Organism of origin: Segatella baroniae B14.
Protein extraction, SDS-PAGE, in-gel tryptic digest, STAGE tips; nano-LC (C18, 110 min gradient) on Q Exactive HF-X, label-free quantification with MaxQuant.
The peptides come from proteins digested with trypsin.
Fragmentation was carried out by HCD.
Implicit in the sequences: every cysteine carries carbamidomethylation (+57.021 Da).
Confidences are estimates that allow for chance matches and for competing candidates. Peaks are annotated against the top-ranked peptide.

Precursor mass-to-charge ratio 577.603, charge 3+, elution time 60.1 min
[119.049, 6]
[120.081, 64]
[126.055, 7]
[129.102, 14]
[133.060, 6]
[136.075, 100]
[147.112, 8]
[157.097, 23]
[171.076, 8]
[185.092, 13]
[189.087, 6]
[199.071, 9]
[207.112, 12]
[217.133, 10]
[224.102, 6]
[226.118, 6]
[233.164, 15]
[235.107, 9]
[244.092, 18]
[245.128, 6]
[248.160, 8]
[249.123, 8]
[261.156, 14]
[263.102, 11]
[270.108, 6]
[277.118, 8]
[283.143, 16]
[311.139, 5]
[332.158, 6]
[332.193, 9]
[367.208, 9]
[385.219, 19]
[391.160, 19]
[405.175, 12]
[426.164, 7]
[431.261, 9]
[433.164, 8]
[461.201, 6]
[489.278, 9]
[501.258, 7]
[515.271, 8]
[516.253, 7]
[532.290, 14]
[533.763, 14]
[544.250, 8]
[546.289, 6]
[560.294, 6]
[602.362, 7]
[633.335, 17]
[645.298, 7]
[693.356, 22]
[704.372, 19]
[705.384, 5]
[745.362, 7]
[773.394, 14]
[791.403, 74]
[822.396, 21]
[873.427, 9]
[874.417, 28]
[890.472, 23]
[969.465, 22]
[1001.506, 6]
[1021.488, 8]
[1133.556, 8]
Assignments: {"147.112": "y1 +K", "248.160": "y2 +T", "385.219": "y3 +H", "532.290": "y4 +F", "633.335": "y5 +T", "704.372": "y6 +A", "791.403": "y7 +S", "890.472": "y8 +V", "1133.556": "y10 +DQ", "129.102": "y1-H2O", "367.208": "y3-H2O", "773.394": "y7-H2O", "1001.506": "y9-NH3", "501.258": "y9-NH3++", "199.071": "b2-H2O", "270.108": "b3-H2O", "189.087": "a2", "207.112": "internal AY-CO", "235.107": "internal AY", "244.092": "internal DQ", "249.123": "internal TF", "263.102": "internal FD", "283.143": "internal YF-CO", "311.139": "internal YF", "391.160": "internal FDQ", "426.164": "internal YFD", "120.081": "imm F", "136.075": "imm Y"}
Call: ESAYFDQVSATFHTK [very high, 99%]
Formula: C78H111N19O26 | Calculated monoisotopic mass: 1729.7948 Da | Matched intensity: 59% | Bond coverage: 9 of 14 | Source protein: GldN family protein (gldN, D8DU40) | Taxon: Segatella baroniae | Residues whose order the peaks leave open: E1-F5, D6-Q7
Apparently also in the isolation window: SPFEFDVANK, charge 2, m/z 577.28; its peaks: b2 185.092, y2 261.156, b3 332.158, y3 332.193, y4 431.261, b4 461.201, y5 546.289, y6 693.356, y7 822.396, y8 969.465